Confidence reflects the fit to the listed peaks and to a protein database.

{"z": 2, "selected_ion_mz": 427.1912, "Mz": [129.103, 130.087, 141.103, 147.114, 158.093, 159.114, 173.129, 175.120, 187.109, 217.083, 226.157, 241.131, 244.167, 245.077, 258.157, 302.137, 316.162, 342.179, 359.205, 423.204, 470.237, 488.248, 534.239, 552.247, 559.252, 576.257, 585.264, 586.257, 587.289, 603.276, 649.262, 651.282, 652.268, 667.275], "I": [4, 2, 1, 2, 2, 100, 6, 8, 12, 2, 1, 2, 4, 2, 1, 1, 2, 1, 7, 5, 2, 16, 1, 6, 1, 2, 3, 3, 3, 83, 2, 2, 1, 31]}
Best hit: SVDETM(+15.99)R (secure, 98%)
Mods: oxidation on M6
Calculated mass: 852.3647 Da
Error: +3.6 ppm
Explained intensity: 87%
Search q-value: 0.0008
Order not fixed by the main ion series: S1-V2, T5-M6
Fragment ions:
y1 175.120
y3 423.204
y4 552.247
y5 667.275
b2 187.109
b3 302.137
y1-NH3 158.093
y2-CH4SO 258.157
y3-CH4SO 359.205
y4-CH4SO 488.248
y4-H2O 534.239
y5-CH4SO 603.276
y5-H2O 649.262
a2 159.114
int DE-CO 217.083
int DE 245.077

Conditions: The sample analysed here came from Arabidopsis thaliana. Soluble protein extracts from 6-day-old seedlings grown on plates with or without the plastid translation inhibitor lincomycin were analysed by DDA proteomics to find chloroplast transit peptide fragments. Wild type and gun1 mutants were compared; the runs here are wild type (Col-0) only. Experimental condition: strain: Col-0; genotype: wild type; material: seedlings (cotyledons); treatment: none (no lincomycin); time: 6 days after sowing; extract: soluble protein fraction. For digestion, trypsin was used. Instrument | Q Exactive.